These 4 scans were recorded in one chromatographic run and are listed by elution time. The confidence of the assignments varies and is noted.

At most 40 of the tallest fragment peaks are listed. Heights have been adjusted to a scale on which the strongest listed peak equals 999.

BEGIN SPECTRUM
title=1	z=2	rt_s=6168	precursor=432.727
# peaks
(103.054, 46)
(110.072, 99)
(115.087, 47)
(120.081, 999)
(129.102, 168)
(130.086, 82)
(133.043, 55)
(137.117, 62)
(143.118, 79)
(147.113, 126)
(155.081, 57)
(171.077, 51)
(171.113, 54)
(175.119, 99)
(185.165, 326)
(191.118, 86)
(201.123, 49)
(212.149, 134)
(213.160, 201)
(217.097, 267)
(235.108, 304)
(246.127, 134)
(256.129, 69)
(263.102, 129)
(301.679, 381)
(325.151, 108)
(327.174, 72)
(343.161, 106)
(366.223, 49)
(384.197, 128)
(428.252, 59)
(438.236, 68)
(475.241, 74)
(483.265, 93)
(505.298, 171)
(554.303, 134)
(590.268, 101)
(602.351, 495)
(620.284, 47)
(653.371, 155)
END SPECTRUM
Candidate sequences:
1. FDPGTSIK (0.90)
Precursor neutral mass: 863.439 Da
Stretches of unproven order: F1-D2, G4-I7
Assignments: 120.08 -> immonium F; 129.10 -> y1-H2O; 130.09 -> y1-NH3; 147.11 -> y1; 155.08 -> internal-PG; 201.12 -> internal-SI; 235.11 -> a2; 256.13 -> internal-PGT; 263.10 -> b2; 301.68 -> y6++; 343.16 -> internal-PGTS; 505.30 -> y5; 602.35 -> y6

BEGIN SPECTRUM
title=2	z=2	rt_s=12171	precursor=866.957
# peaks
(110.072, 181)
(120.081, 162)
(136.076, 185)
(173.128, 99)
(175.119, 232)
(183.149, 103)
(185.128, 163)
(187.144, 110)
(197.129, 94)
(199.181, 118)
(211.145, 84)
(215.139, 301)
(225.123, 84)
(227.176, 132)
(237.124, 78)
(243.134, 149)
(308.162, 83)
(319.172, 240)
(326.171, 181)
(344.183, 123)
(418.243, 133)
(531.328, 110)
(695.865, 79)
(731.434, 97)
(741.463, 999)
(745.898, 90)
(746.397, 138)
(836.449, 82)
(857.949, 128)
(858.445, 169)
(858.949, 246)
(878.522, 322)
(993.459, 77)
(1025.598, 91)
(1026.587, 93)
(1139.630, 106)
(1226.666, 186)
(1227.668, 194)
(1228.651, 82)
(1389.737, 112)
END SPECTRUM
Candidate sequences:
1. ELTYSNFHPLLVSGR (0.99)
Precursor neutral mass: 1731.899 Da
Stretches of unproven order: E1-L2, P9-L10, S13-G14
Assignments: 110.07 -> immonium H; 120.08 -> immonium F; 136.08 -> immonium Y; 175.12 -> y1; 183.15 -> internal-PL-CO; 199.18 -> internal-LL-CO; 211.15 -> internal-PL; 215.14 -> a2; 225.12 -> b2-H2O; 227.18 -> internal-LL; 243.13 -> b2; 319.17 -> y3; 326.17 -> b3-H2O; 344.18 -> b3; 418.24 -> y4; 531.33 -> y5; 741.46 -> y7; 745.90 -> y13++; 746.40 -> y13++ 13C; 857.95 -> precursor-H2O++; 858.45 -> precursor-NH3++; 858.95 -> precursor-NH3++ 13C; 878.52 -> y8; 1025.60 -> y9; 1139.63 -> y10; 1226.67 -> y11; 1227.67 -> y11 13C; 1389.74 -> y12

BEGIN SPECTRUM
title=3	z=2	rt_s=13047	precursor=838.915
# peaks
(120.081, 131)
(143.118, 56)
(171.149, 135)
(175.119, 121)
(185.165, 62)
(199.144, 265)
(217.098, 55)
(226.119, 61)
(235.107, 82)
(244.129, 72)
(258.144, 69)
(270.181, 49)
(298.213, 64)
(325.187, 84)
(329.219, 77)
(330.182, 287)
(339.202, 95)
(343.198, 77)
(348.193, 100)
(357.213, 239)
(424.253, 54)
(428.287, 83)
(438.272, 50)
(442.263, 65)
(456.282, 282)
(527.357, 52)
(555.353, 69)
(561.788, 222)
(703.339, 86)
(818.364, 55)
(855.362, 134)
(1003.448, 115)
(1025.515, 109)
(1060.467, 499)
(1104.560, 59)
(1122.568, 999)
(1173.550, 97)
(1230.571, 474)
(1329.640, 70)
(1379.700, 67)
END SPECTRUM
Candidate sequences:
1. FSLVGIGGQDLNEGN(deam)R (0.70)
2. FSLVGIGGQDLN(deam)EGNR (0.30)
Too few site-determining ions to place the modification firmly.
Precursor neutral mass: 1675.815 Da
Assignments, taking the likeliest candidate: 120.08 -> immonium F; 175.12 -> y1; 217.10 -> b2-H2O; 235.11 -> b2; 270.18 -> internal-LVG; 330.18 -> b3-H2O; 348.19 -> b3; 357.21 -> internal-SLVG; 703.34 -> y6; 818.36 -> y7; 1003.45 -> y9; 1060.47 -> y10; 1173.55 -> y11; 1230.57 -> y12; 1329.64 -> y13

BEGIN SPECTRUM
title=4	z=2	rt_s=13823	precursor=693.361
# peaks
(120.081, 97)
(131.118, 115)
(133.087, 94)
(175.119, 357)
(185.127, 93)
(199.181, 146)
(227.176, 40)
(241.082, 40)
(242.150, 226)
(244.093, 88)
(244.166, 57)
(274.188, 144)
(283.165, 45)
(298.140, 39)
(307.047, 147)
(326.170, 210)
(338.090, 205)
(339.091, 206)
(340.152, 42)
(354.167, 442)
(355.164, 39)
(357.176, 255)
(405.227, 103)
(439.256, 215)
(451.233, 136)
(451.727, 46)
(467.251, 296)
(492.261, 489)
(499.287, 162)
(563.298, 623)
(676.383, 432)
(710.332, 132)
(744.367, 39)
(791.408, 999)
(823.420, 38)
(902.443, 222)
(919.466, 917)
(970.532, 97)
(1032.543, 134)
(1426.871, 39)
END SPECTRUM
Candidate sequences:
1. (pyro)-QEIIQDLASMVR (0.99)
Precursor neutral mass: 1384.707 Da
Stretches of unproven order: Q1-E2
Assignments: 175.12 -> y1; 185.13 -> internal-LA; 199.18 -> internal-II-CO; 227.18 -> internal-II; 241.08 -> b2; 242.15 -> internal-IQ; 244.09 -> internal-QD; 274.19 -> y2; 326.17 -> a3; 354.17 -> b3; 357.18 -> internal-IQD; 405.23 -> y3; 439.26 -> a4; 451.23 -> y8-H2O++; 451.73 -> y8-NH3++; 467.25 -> b4; 492.26 -> y4; 563.30 -> y5; 676.38 -> y6; 710.33 -> b6; 791.41 -> y7; 823.42 -> b7; 902.44 -> y8-NH3; 919.47 -> y8; 1032.54 -> y9

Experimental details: Species sampled: Homo sapiens. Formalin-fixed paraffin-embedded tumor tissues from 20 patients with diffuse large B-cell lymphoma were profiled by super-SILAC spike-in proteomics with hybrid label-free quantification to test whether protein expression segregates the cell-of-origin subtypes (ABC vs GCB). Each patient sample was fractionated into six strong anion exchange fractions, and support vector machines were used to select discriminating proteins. FFPE slices deparaffinised, lysed in SDS/DTT, mixed with super-SILAC standard, FASP trypsin digestion, six-fraction SAX (pH 11–3), C18 StageTips; nanoLC on 50 cm C18 column, Q Exactive data-dependent HCD (top10 batch 1, top5 batch 2). Conditions of this sample: material: formalin-fixed paraffin-embedded tumor tissue; clinical group: diffuse large B-cell lymphoma; mixed: patient tumor and super-SILAC cell line standard; extract: tryptic peptides, strong anion exchange fractionation. The sample was digested using trypsin. Ion dissociation was performed by HCD.